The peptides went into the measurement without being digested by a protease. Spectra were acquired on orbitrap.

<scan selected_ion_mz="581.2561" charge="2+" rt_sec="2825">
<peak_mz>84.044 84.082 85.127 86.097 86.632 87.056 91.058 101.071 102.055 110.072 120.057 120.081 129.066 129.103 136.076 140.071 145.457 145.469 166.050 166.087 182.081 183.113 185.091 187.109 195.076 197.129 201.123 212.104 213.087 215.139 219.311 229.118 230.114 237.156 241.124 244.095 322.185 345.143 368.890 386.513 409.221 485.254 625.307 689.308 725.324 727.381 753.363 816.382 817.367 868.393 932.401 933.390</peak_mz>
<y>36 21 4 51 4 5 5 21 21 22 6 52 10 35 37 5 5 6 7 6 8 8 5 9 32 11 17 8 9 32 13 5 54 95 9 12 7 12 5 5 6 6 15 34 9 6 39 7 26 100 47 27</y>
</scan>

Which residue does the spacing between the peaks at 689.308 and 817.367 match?
The step is 128.059; glutamine (Q) has residue mass 128.059 and matches it.

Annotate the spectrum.
166.087 = y1 +F, 322.185 = y2 +R, 485.254 = y3 +Y, 689.308 = y5 +GM(ox), 817.367 = y6 +Q, 932.401 = y7 +D, 230.114 = b2 +TQ, 345.143 = b3 +D, 625.307 = y5-CH4SO, 868.393 = y7-CH4SO, 212.104 = b2-H2O, 213.087 = b2-NH3, 84.044 = Q-NH3 immonium, 101.071 = Q immonium, 120.081 = F immonium, 136.076 = Y immonium

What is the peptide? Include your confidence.
TQDQGM(ox)YRF, near certain

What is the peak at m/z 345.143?
The peak at m/z 345.143 is assigned to b3, which represents the first 3 residues (TQD), charge 1+.

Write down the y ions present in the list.
y1, y2, y3, y5, y6 and y7.